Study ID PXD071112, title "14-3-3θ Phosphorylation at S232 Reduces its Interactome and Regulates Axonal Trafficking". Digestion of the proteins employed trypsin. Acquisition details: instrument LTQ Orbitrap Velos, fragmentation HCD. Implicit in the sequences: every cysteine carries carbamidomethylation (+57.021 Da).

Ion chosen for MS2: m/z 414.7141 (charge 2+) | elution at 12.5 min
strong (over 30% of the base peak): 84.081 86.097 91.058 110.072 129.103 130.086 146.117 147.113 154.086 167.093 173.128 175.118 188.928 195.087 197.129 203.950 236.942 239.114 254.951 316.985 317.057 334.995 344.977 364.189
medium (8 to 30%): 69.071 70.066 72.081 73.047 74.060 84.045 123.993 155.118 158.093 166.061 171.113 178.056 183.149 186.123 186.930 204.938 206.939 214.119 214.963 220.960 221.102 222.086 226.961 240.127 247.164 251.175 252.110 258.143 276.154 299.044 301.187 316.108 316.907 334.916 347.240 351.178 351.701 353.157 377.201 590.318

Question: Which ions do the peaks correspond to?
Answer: {"y1 +K": 147.113, "y2 +E": 276.154, "y3 +T": 377.201, "y5 +NV": 590.318, "y6(2+) +H": 364.189, "b2 +TH": 239.114, "b3 +N": 353.157, "y1-H2O": 129.103, "y1-NH3": 130.086, "y2-H2O": 258.143, "b2-H2O": 221.102, "a1": 74.060, "int HNV": 351.178, "imm(V)": 72.081, "imm(E-H2O)": 84.045, "imm(K-NH3)": 84.081, "imm(H)": 110.072}

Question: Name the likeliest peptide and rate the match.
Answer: THNVTEK 98%

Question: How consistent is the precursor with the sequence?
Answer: Error -0.1 ppm vs. calculated m/z 414.7141.

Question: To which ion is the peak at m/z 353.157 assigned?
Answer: For m/z 353.157, the assignment is b3: the first 3 residues (THN), charge 1+.

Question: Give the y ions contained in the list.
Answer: y1, y2, y3, y5 and y6.

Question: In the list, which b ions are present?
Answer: b2 and b3.